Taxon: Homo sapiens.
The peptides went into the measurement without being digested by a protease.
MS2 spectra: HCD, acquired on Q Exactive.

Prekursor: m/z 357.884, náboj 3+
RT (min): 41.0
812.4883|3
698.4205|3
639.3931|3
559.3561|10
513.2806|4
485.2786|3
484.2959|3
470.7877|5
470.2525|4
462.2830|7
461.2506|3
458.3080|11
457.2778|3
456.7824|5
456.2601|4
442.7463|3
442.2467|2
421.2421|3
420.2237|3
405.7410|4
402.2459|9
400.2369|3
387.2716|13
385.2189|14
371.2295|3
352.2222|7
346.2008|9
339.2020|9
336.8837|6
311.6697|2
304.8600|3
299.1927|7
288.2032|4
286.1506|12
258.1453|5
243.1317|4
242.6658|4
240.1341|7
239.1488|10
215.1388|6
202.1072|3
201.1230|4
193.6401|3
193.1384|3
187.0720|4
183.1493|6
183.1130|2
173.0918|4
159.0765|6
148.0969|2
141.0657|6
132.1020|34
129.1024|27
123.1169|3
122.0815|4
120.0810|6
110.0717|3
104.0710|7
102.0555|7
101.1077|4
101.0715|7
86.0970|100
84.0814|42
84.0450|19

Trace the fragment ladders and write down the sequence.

Precursor: m/z 357.884; charge: 3+; neutral mass: 1070.630 Da.

Beginning at water plus a proton (19.018), read the y ions from the C-terminus:
y1 132.1020: +113.0842 = L/I
y2 288.2032: +156.1012 = R
y3 387.2716: +99.0684 = V
y4 458.3080: +71.0364 = A
y5 559.3561: +101.0481 = T
From the final y ion to the full peptide (MH+): 512.28 = an open gap

b ions, from the N-terminus, starting at a proton (1.007):
b2 286.1506: +285.1433 = a gap (could be E + R, or V + W, in either order)
b3 385.2189: +99.0683 = V
b4 513.2806: +128.0617 = Q

Partial sequence: {285.1433}VQTAVRL. Mass does not tell L from I, so L stands for either.

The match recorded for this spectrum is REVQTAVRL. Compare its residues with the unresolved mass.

RE accounts for the 285.1433 gap (calc. 285.144).
Its calculated mass is 1070.620 Da, and the precursor gives 1070.630.

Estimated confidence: fairly confident, 90%
Peaks accounted for:
y1	132.1020
y2	288.2032
y3	387.2716
y4	458.3080
y5	559.3561
b2	286.1506
b3	385.2189
b4	513.2806
imm. E-18	84.0450
imm. L/I	86.0970
imm. Q	101.0715
imm. E	102.0555